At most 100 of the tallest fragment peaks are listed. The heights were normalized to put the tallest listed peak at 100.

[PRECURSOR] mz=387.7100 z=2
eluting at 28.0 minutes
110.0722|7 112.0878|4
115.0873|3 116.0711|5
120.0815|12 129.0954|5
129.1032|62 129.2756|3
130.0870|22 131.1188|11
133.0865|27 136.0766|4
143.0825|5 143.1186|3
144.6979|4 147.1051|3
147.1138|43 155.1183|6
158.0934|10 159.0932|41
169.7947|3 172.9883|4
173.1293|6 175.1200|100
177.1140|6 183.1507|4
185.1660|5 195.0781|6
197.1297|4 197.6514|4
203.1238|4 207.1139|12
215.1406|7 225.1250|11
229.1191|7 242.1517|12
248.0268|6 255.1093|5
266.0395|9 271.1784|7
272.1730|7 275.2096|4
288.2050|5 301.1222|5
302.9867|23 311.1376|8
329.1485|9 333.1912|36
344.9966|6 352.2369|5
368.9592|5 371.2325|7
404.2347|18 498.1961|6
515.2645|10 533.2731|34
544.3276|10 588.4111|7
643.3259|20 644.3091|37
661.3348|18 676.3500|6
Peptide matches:
1. IQEAWK (prob. 90%)
Molecular formula: C36H55N9O10
Error: -2.2 ppm
Intensity explained: 48%
Cleavages seen: 5 of 5
Protein: Sideroflexin-4 (SFXN4, Q6P4A7)
Taxon: Homo sapiens
Neutral mass: 773.405 Da
Fragment annotation: 129.1032: y1-H2O; 130.0870: y1-NH3; 147.1138: y1; 159.0932: W immonium; 225.1250: b2-NH3; 242.1517: b2; 311.1376: internal QEA-H2O; 329.1485: internal QEA; 333.1912: y2; 404.2347: y3; 515.2645: y4-H2O; 533.2731: y4; 643.3259: y5-H2O; 644.3091: y5-NH3; 661.3348: y5

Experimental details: The sample derives from Homo sapiens. Digestion of the proteins employed trypsin. For these spectra the fragmentation method was HCD.